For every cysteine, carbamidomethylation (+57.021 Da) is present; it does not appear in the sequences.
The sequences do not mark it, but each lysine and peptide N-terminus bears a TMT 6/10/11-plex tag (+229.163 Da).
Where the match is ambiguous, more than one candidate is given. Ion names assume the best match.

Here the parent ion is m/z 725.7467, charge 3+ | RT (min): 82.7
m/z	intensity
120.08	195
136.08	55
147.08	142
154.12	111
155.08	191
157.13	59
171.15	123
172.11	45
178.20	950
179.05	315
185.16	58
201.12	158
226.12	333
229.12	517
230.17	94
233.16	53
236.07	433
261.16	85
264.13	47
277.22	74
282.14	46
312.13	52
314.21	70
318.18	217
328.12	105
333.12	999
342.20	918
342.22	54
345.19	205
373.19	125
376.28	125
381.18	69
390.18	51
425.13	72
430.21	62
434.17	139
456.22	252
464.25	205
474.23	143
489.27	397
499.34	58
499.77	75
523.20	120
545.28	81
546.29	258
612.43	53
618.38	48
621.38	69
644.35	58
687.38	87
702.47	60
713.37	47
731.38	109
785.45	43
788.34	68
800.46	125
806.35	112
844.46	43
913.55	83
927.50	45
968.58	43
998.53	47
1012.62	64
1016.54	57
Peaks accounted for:
y6	687.38
y7 +I	800.46
y8 +L	913.55
y9 +V	1012.62
b3 +EAD	545.28
b4 +V	644.35
b5 +S	731.38
b6 +L	844.46
b8 +TA	1016.54
b5-H2O	713.37
b7-H2O	927.50
b8-H2O	998.53
imm(F)	120.08
tag ion	230.17
Peptide: EADVSLTAFVLIALQEAR
Assignment confidence: 90%
Chemical formula: C95[13C]4H164N23[15N]O30 | Theoretical neutral mass: 2174.2150 Da | Mass error: +1.5 ppm | Bond coverage: 9 of 17 | Measured neutral mass: 2174.218 Da

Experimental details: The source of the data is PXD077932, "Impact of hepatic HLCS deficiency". The sample was sourced from Mus musculus. The sample: run type: fraction series; material: liver; genotype: Hlcs floxed; time: 24 h fasted; tmt mix: eGFP-injected control and iCre-injected Hlcs liver knockout; fraction: 10. Proteolytic enzyme: trypsin. Fragmentation was carried out by HCD, with Orbitrap Fusion Lumos as the instrument.